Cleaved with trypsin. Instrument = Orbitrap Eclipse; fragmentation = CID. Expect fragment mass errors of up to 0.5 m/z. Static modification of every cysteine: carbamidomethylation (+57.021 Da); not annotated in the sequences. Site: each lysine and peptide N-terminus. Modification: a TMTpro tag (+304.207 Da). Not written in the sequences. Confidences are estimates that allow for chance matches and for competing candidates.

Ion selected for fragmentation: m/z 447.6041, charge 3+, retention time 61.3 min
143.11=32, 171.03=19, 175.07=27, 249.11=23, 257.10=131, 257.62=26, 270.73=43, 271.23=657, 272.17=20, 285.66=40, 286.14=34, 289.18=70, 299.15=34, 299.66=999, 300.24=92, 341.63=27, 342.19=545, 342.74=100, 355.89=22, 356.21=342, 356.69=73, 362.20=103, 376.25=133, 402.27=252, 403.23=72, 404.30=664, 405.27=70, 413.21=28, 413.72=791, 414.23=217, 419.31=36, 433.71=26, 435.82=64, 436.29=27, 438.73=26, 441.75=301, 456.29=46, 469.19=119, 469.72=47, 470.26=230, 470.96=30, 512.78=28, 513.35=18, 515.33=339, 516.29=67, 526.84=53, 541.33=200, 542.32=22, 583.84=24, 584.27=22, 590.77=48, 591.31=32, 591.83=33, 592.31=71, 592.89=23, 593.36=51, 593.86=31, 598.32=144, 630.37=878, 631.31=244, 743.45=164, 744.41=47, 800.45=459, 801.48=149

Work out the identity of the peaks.
y1+: 175.07
b2++ or y2-H2O+: 271.23
y2+: 289.18
b3++: 299.66
b4++: 356.21
a1+: 376.25
y3+: 402.27
y3+ 13C: 403.23
b1+: 404.30
b1+ 13C: 405.27
b5++: 413.72
p-H2O+++: 441.75
y8++: 469.19
b6++: 470.26
a2+: 513.35
y4+: 515.33
y4+ 13C: 516.29
b7++: 526.84
b2+: 541.33
b2+ 13C: 542.32
b8++: 583.84
b3+: 598.32
y5+: 630.37
y5+ 13C: 631.31
y6+: 743.45
y6+ 13C: 744.41
y7+: 800.45
y7+ 13C: 801.48

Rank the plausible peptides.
{"VHGIDLINR": "very high, 99%"}

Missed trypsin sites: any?
Count: 0.

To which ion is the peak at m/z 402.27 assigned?
It is y3+ at m/z 402.27: the last 3 residues (INR), charge 1+.

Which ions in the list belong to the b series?
b1, b2, b3, b4, b5, b6, b7 and b8.

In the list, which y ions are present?
y1, y2, y3, y4, y5, y6, y7 and y8.